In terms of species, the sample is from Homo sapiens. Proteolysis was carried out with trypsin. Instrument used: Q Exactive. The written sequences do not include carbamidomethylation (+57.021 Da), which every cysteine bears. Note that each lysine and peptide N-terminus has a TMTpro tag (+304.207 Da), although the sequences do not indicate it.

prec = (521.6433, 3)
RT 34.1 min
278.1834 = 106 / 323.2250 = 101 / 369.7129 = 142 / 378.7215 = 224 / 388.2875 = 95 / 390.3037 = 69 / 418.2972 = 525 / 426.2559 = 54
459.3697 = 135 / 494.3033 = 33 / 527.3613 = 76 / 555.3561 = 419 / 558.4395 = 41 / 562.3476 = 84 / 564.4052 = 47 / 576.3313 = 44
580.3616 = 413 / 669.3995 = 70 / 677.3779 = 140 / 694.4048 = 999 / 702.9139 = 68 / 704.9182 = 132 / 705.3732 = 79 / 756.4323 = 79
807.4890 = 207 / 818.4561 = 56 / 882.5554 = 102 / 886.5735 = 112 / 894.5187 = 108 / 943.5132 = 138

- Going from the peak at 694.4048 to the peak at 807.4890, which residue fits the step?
  Subtraction gives 113.0842, which matches the residue mass of leucine or isoleucine (L/I) (113.0841).

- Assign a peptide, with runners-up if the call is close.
  LHNSLNEK
Chance of being right: 0.99

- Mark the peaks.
  694.4048  y3
418.2972  b1
555.3561  b2
580.3616  y2
378.7215  b4 2+
807.4890  y4
369.7129  b4-H2O 2+
677.3779  y3-NH3
894.5187  y5
278.1834  b2 2+
562.3476  y2-H2O
756.4323  b4
527.3613  a2
669.3995  b3
390.3037  a1
426.2559  b5-H2O 2+

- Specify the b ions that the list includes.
  b1, b2, b3 and b4.